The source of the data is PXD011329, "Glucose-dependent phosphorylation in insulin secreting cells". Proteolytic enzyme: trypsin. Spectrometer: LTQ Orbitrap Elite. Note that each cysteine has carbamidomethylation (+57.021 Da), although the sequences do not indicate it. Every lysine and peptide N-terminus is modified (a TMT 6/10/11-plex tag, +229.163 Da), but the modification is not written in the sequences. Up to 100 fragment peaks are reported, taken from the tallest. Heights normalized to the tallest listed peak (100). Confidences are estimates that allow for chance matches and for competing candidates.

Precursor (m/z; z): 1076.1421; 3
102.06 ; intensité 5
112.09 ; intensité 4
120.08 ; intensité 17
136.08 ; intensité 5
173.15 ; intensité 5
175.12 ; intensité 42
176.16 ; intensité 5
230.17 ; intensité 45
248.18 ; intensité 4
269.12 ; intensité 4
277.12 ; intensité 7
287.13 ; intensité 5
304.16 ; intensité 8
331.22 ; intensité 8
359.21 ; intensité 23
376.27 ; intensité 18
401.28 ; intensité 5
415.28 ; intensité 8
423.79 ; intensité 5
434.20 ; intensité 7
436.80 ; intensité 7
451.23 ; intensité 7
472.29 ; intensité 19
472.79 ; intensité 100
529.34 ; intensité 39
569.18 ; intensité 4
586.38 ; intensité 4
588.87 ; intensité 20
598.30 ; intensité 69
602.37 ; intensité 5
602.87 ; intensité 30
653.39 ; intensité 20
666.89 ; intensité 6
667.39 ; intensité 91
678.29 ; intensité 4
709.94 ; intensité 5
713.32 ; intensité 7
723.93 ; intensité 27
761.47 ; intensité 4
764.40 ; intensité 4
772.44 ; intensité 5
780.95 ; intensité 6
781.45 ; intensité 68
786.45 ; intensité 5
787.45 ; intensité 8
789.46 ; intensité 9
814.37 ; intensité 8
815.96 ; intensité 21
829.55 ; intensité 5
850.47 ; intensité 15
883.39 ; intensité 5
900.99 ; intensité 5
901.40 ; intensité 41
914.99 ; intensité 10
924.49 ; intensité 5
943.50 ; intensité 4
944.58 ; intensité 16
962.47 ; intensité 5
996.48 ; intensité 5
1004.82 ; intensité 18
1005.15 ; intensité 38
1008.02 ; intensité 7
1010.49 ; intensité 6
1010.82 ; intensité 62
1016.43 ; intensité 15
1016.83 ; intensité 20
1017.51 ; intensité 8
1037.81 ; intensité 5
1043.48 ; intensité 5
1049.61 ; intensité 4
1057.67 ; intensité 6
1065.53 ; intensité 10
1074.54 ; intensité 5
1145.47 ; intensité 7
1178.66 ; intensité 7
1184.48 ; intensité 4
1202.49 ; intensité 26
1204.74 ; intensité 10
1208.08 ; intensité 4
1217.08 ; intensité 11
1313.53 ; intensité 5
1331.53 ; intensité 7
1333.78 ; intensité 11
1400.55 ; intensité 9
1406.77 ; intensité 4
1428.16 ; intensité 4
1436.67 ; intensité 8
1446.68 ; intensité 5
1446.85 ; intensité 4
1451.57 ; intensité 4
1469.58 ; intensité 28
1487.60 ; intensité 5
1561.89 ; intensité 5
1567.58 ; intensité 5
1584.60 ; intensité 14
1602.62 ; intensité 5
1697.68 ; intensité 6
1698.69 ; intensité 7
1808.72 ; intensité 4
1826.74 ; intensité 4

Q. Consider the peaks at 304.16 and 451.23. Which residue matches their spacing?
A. The spacing comes out at 147.07. That corresponds to phenylalanine (F), residue mass 147.07.

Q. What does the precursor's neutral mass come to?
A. The expression (m/z − 1.00728) × 3 evaluates to 3225.404 Da.

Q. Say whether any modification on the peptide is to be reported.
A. Yes, namely phosphorylation on S10 and phosphorylation on S11.

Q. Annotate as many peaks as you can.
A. {"102.06": "E immonium", "112.09": "R-NH3 immonium", "120.08": "F immonium", "175.12": "y1", "230.17": "cleaved tag", "277.12": "FE internal", "287.13": "y2-NH3", "304.16": "y2", "331.22": "a1", "359.21": "b1", "415.28": "b3++", "434.20": "y3-NH3", "451.23": "y3", "472.29": "b2", "472.79": "b4++", "529.34": "b5++", "586.38": "LKD internal", "598.30": "y4", "602.87": "b6++", "667.39": "b7++", "713.32": "y5", "723.93": "b8++", "772.44": "b9-H2O++", "781.45": "b9++", "814.37": "y6", "815.96": "b10-H3PO4++", "829.55": "b3", "883.39": "y7-H2O", "901.40": "y7", "944.58": "b4", "1016.43": "y8", "1043.48": "parent-H3PO4+++", "1057.67": "b5", "1145.47": "y9", "1184.48": "y10-H2O", "1202.49": "y10", "1204.74": "b6", "1313.53": "y11-H2O", "1331.53": "y11", "1333.78": "b7", "1400.55": "y12-H3PO4", "1446.85": "b8", "1561.89": "b9"}

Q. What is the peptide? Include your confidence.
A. ELKDLFELDS(ph)S(ph)EGEDSTDFFER - 0.99